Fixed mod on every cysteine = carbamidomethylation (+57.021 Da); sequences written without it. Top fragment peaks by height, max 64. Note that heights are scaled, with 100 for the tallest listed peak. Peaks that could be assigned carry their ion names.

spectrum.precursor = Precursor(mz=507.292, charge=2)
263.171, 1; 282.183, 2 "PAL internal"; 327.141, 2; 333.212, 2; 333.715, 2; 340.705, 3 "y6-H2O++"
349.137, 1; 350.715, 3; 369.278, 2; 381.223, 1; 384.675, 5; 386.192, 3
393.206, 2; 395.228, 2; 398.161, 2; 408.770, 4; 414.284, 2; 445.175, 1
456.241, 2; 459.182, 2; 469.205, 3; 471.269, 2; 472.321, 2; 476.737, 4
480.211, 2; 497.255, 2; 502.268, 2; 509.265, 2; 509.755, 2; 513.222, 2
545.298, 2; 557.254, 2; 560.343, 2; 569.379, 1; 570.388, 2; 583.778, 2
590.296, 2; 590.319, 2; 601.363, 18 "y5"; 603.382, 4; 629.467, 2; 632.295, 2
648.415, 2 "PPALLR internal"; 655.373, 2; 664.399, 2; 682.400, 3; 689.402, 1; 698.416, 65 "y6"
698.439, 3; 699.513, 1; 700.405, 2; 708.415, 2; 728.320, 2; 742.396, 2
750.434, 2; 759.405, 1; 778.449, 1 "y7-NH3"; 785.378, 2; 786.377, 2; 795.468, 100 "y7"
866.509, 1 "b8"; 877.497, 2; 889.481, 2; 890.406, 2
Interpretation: FAPPALLRE, fairly confident, 90%
Elemental formula: C48H76N12O12
Taxon: Caulobacter vibrioides
Neutral mass: 1012.569 Da

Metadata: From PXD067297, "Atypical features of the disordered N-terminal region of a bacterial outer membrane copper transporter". The sample derives from Caulobacter vibrioides NA1000. Sample conditions: strain: NA1000; medium: PYE. enzyme=trypsin. Note that the instrument was timsTOF Pro.